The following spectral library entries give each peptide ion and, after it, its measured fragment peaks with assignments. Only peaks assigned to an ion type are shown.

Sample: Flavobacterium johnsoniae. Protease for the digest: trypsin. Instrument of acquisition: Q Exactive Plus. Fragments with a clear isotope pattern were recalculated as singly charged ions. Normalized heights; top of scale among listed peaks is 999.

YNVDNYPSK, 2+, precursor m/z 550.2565
84.081  114 (immonium K-NH3); 87.056  22 (immonium N);
88.040  22 (immonium D); 129.102  193 (y1-H2O);
130.086  55 (y1-NH3); 136.075  999 (immonium Y);
147.113  126 (y1); 230.078  21 (internal DN);
234.145  62 (y2); 250.118  68 (a2);
261.087  101 (b2-NH3); 278.113  357 (b2);
313.185  56 (y3-H2O); 331.197  540 (y3);
494.260  54 (y4); 608.301  67 (y5);
723.328  182 (y6); 822.393  350 (y7);
919.409  52 (y8-NH3); 936.432  113 (y8)
ID confidence: high